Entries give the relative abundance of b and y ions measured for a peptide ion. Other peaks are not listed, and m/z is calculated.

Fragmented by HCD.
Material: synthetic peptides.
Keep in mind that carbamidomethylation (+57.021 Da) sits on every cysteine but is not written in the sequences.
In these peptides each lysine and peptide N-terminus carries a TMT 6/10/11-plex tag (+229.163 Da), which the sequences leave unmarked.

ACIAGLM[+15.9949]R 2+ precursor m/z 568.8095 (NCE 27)
- 175.119 ... 100 <y1>
- 301.207 ... 57 <b1>
- 322.154 ... 5 <y2>
- 461.238 ... 25 <b2>
- 492.260 ... 7 <y4>
- 563.297 ... 18 <y5>
- 574.322 ... 32 <b3>
- 645.359 ... 34 <b4>
- 676.381 ... 7 <y6>
- 702.381 ... 44 <b5>
- 815.465 ... 44 <b6>
- 836.412 ... 19 <y7>
- 962.500 ... 16 <b7>

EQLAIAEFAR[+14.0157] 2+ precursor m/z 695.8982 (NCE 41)
- 189.135 ... 100 <y1>
- 260.172 ... 9 <y2>
- 359.213 ... 61 <b1>
- 407.240 ... 34 <y3>
- 487.271 ... 69 <b2>
- 536.283 ... 5 <y4>
- 600.355 ... 51 <b3>
- 607.320 ... 12 <y5>
- 671.393 ... 93 <b4>
- 720.404 ... 8 <y6>
- 784.477 ... 34 <b5>
- 791.441 ... 15 <y7>
- 855.514 ... 24 <b6>
- 904.525 ... 8 <y8>
- 984.556 ... 21 <b7>
- 1032.584 ... 12 <y9>
- 1131.625 ... 3 <b8>
- 1202.662 ... 2 <b9>

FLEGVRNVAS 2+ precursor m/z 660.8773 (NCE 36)
- 106.050 ... 4 <y1>
- 177.087 ... 15 <y2>
- 323.188 ... 1 <y6 2+>
- 377.239 ... 100 <b1>
- 466.282 ... 75 <b6 2+>
- 490.323 ... 48 <b2>
- 523.303 ... 66 <b7 2+>
- 546.299 ... 14 <y5>
- 572.837 ... 62 <b8 2+>
- 608.356 ... 91 <b9 2+>
- 619.365 ... 84 <b3>
- 645.368 ... 8 <y6>
- 676.387 ... 77 <b4>
- 702.389 ... 92 <y7>
- 775.455 ... 60 <b5>
- 831.432 ... 33 <y8>
- 931.556 ... 2 <b6>
- 944.516 ... 58 <y9>

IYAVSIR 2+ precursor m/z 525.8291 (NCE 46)
- 175.119 ... 93 <y1>
- 288.203 ... 11 <y2>
- 343.254 ... 50 <b1>
- 375.235 ... 9 <y3>
- 474.303 ... 7 <y4>
- 506.318 ... 70 <b2>
- 545.341 ... 11 <y5>
- 577.355 ... 100 <b3>
- 676.423 ... 32 <b4>
- 708.404 ... 21 <y6>
- 763.455 ... 12 <b5>

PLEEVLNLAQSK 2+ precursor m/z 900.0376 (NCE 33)
- 327.223 ... 5 <b1>
- 376.276 ... 81 <y1>
- 440.307 ... 64 <b2>
- 463.308 ... 100 <y2>
- 569.350 ... 82 <b3>
- 591.366 ... 68 <y3>
- 662.403 ... 73 <y4>
- 698.392 ... 84 <b4>
- 775.488 ... 27 <y5>
- 797.461 ... 70 <b5>
- 889.530 ... 47 <y6>
- 910.545 ... 46 <b6>
- 1002.615 ... 36 <y7>
- 1024.588 ... 35 <b7>
- 1101.683 ... 19 <y8>
- 1137.672 ... 26 <b8>
- 1208.709 ... 18 <b9>
- 1230.725 ... 19 <y9>
- 1336.767 ... 9 <b10>
- 1359.768 ... 11 <y10>
- 1423.799 ... 4 <b11>
- 1472.852 ... 3 <y11>

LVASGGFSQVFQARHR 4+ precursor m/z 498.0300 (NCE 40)
- 175.119 ... 100 <y1>
- 312.178 ... 17 <y2>
- 334.191 ... 5 <y5 2+>
- 343.254 ... 82 <b1>
- 407.725 ... 19 <y6 2+>
- 442.323 ... 88 <b2>
- 457.259 ... 30 <y7 2+>
- 513.360 ... 57 <b3>
- 521.289 ... 26 <y8 2+>
- 539.316 ... 3 <y4>
- 564.805 ... 59 <y9 2+>
- 600.392 ... 18 <b4>
- 638.339 ... 10 <y10 2+>
- 657.413 ... 19 <b5>
- 666.850 ... 12 <y11 2+>
- 667.375 ... 13 <y5>
- 695.360 ... 20 <y12 2+>
- 714.435 ... 49 <b6>
- 738.876 ... 4 <y13 2+>
- 814.443 ... 7 <y6>
- 839.467 ... 9 <b14 2+>
- 861.503 ... 4 <b7>
- 913.511 ... 4 <y7>

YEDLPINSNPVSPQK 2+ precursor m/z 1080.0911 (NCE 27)
- 376.276 ... 19 <y1>
- 393.234 ... 9 <b1>
- 504.334 ... 2 <y2>
- 522.276 ... 14 <b2>
- 601.387 ... 87 <y3>
- 637.303 ... 100 <b3>
- 688.419 ... 50 <y4>
- 705.401 ... 6 <y11 2+>
- 750.387 ... 73 <b4>
- 761.943 ... 1 <y12 2+>
- 787.488 ... 3 <y5>
- 847.440 ... 5 <b5>
- 884.540 ... 48 <y6>
- 960.524 ... 14 <b6>
- 998.583 ... 10 <y7>
- 1074.567 ... 11 <b7>
- 1085.615 ... 10 <y8>
- 1161.599 ... 7 <b8>
- 1199.658 ... 10 <y9>
- 1275.642 ... 20 <b9>
- 1312.742 ... 2 <y10>
- 1409.795 ... 27 <y11>
- 1471.763 ... 9 <b11>
- 1522.879 ... 14 <y12>
- 1558.795 ... 10 <b12>
- 1637.906 ... 2 <y13>
- 1766.949 ... 1 <y14>
- 1783.906 ... 1 <b14>

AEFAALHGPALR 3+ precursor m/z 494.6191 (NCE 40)
- 175.119 ... 42 <y1>
- 228.650 ... 1 <y4 2+>
- 288.203 ... 9 <y2>
- 301.207 ... 9 <b1>
- 325.690 ... 28 <y6 2+>
- 359.240 ... 4 <y3>
- 430.250 ... 36 <b2>
- 453.269 ... 1 <y9 2+>
- 456.293 ... 39 <y4>
- 485.271 ... 2 <b7 2+>
- 513.314 ... 100 <y5>
- 513.782 ... 3 <b8 2+>
- 577.318 ... 51 <b3>
- 648.355 ... 87 <b4>
- 650.373 ... 40 <y6>
- 719.393 ... 88 <b5>
- 763.457 ... 6 <y7>
- 832.477 ... 19 <b6>
- 834.494 ... 5 <y8>
- 905.532 ... 2 <y9>

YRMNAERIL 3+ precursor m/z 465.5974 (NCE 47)
- 132.102 ... 40 <y1>
- 245.186 ... 12 <y2>
- 275.171 ... 53 <b2 2+>
- 340.691 ... 5 <b3 2+>
- 393.234 ... 100 <b1>
- 397.713 ... 56 <b4 2+>
- 401.287 ... 42 <y3>
- 433.231 ... 21 <b5 2+>
- 497.753 ... 47 <b6 2+>
- 501.779 ... 3 <y8 2+>
- 530.330 ... 21 <y4>
- 549.335 ... 4 <b2>
- 601.367 ... 26 <y5>
- 715.410 ... 22 <y6>
- 794.418 ... 5 <b4>
- 846.450 ... 16 <y7>
- 865.455 ... 3 <b5>
- 994.498 ... 9 <b6>